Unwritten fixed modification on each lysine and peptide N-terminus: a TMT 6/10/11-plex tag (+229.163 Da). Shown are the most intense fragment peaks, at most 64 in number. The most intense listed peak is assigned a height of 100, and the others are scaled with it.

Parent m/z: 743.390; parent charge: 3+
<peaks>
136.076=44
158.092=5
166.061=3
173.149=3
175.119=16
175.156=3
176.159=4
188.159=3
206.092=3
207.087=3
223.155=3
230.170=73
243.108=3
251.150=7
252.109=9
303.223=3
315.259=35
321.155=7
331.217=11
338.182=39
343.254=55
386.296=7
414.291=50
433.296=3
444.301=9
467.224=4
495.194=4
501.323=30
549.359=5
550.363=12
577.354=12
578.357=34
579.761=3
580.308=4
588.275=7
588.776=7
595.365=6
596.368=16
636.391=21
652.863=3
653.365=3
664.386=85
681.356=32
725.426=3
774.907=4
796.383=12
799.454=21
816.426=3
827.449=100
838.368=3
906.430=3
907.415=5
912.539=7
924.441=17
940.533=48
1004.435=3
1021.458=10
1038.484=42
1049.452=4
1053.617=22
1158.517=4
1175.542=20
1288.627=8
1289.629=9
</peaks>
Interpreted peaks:
m/z 175.119: y1 +R
m/z 338.182: y2 +Y
m/z 467.224: y3 +E
m/z 580.308: y4 +L
m/z 681.356: y5 +T
m/z 796.383: y6 +D
m/z 924.441: y7 +Q
m/z 1038.484: y8 +N
m/z 1175.542: y9 +H
m/z 588.275: y9 2+
m/z 1288.627: y10 +L
m/z 331.217: b1 +T
m/z 444.301: b2 +L
m/z 501.323: b3 +G
m/z 664.386: b4 +Y
m/z 827.449: b5 +Y
m/z 940.533: b6 +I
m/z 1053.617: b7 +L
m/z 652.863: b9 2+ +HN
m/z 158.092: y1-NH3
m/z 321.155: y2-NH3
m/z 906.430: y7-H2O
m/z 907.415: y7-NH3
m/z 1021.458: y8-NH3
m/z 1158.517: y9-NH3
m/z 579.761: y9-NH3 2+
m/z 303.223: a1
m/z 636.391: a4
m/z 799.454: a5
m/z 912.539: a6
m/z 223.155: internal LH-CO
m/z 243.108: internal NQ
m/z 251.150: internal LH
m/z 252.109: internal HN
m/z 495.194: internal HNQD
m/z 136.076: imm. Y
m/z 230.170: intact tag
m/z 588.776: y9 2+ iso1
m/z 653.365: b9 2+ iso1
m/z 1289.629: y10 iso1
First choice: TLGYYILHNQDTLEYR (99%)
PTMs: only the fixed ones | Chemical formula: C99[13C]4H155N24[15N]O30 | Cleavages seen: 15 of 15 | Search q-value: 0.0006 | Protein's organism: Drosophila melanogaster | Measured neutral mass: 2227.148 Da

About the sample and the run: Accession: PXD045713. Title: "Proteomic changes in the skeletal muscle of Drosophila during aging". Taxon: Drosophila melanogaster. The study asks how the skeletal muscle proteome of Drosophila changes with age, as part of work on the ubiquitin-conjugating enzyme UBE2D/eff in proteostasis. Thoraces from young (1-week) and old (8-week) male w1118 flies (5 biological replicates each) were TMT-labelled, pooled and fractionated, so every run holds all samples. Sample details: run type: fraction series; strain: w1118; material: thorax (skeletal muscle), male; mixed conditions: age 1 week and 8 weeks; fraction: 3. Digestion: trypsin. Run on Orbitrap Fusion, fragmented with HCD.